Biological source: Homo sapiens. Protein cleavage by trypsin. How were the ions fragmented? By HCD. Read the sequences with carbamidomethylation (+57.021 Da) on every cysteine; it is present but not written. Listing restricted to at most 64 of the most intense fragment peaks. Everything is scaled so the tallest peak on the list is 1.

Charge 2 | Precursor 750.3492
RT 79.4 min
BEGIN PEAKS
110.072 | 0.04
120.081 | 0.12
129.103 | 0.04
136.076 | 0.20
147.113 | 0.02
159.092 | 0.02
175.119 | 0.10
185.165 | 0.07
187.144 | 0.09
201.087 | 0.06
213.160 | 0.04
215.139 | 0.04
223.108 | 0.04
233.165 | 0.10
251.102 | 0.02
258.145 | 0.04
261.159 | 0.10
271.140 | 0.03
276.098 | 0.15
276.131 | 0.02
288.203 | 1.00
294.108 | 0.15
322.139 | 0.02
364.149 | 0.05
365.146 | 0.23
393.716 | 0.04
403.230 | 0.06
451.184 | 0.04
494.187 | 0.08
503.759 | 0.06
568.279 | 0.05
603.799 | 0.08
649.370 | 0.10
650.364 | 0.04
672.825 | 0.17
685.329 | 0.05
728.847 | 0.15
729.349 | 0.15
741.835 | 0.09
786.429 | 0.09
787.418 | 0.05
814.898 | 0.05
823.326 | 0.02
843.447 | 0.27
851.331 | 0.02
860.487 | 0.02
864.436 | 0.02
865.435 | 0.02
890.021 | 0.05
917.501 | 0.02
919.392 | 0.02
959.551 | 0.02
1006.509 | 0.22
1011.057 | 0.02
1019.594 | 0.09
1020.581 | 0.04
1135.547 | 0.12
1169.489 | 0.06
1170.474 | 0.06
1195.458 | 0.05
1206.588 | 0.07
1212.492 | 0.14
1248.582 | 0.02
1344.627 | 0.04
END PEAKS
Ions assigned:
| m/z | ion |
|---|---|
| 288.20 | y2 |
| 843.45 | y7 |
| 365.15 | b3 |
| 1006.51 | y8 |
| 136.08 | immonium Y |
| 294.11 | b2 |
| 276.10 | b2-H2O |
| 1212.49 | b10 |
| 1135.55 | y9 |
| 120.08 | immonium F |
| 175.12 | y1 |
| 649.37 | y5 |
| 786.43 | y6 |
| 741.84 | p-NH3++ |
| 603.80 | y10++ |
| 494.19 | b4 |
| 1206.59 | y10 |
| 503.76 | y8++ |
| 403.23 | y3 |
| 201.09 | int AE |
| 685.33 | y11++ |
| 364.15 | int YAE |
| 568.28 | y9++ |
| 110.07 | immonium H |
| 393.72 | y6++ |
| 851.33 | b7 |
Proposed peptide: [Carbamyl]-SYAEYGHFVDIR - 99%
Chemical formula: C68H94N18O21 | Precursor mass error: -0.2 ppm | Explained intensity: 66% | Bond coverage: 10 of 11 | Source protein: Transcription initiation factor TFIID subunit 2 (TAF2, Q6P1X5) | Protein positions: 876-887 | Taxon: Homo sapiens | Precursor neutral mass: 1498.684 Da | Order not shown by the fragments: F8-V9